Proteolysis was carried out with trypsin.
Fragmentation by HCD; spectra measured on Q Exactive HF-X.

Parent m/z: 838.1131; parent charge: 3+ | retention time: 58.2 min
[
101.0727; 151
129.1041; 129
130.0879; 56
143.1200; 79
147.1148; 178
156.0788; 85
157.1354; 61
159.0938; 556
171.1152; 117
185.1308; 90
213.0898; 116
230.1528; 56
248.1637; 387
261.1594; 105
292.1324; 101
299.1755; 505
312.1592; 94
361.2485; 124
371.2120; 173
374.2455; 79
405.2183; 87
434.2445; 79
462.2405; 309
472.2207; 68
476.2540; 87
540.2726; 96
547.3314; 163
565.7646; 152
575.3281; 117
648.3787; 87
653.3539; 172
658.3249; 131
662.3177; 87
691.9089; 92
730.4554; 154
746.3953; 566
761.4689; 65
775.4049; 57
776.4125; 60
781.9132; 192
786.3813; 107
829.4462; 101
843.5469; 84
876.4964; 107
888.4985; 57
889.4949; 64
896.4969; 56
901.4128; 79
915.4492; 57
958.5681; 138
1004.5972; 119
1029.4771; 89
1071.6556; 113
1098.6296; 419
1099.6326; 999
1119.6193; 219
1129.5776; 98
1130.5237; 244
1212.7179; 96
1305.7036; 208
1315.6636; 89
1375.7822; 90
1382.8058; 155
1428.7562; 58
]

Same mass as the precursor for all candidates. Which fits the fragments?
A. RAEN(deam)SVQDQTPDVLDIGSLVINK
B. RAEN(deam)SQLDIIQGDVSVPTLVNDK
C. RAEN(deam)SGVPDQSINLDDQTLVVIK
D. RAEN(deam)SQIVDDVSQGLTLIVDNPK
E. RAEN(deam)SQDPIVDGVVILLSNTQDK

Choose A, RAEN(deam)SVQDQTPDVLDIGSLVINK. Count of matched b and y ions: 15 for A, 2 for B, 2 for C, 2 for D and 2 for E.

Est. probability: 0.95
What each peak is:
Q immonium	101.0727
y1-H2O	129.1041
y1-NH3	130.0879
y1	147.1148
y2	261.1594
y3	374.2455
b4	472.2207
b10^2+	565.7646
b6	658.3249
y13^2+	691.9089
y7	730.4554
b7	786.3813
y8	843.5469
b8	901.4128
y9	958.5681
b9	1029.4771
y10	1071.6556
b10	1130.5237
y13	1382.8058